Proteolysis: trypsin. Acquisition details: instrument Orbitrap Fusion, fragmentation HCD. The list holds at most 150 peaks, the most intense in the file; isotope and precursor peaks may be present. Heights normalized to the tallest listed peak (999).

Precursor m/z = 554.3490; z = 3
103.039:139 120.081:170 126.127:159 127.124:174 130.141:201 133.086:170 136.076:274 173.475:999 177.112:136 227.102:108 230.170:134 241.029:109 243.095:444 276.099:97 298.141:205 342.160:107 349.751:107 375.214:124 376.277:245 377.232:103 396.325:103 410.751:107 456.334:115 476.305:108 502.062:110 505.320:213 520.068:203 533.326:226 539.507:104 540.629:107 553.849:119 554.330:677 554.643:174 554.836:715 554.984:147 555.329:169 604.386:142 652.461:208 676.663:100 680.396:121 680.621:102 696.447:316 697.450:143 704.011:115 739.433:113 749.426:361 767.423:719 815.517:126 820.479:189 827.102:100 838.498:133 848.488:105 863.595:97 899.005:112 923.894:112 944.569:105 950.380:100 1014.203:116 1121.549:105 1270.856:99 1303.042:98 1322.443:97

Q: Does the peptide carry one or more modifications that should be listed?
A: Yes; a TMT 6/10/11-plex tag on the N-terminus and a TMT 6/10/11-plex tag on K10.

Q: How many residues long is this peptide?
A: 10 residues long.

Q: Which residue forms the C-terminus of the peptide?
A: It is lysine (K).

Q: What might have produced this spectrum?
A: [+229.1629]-LLPVYELVEK[+229.1629]
Confidence in the match: near certain

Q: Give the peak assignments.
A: reporter ion (126.127), reporter ion (127.124), reporter ion (130.141), imm(Y) (136.076), tag ion (230.170), y1 (376.277), y2 (505.320), y3 (604.386), b4 (652.461), b6 (944.569)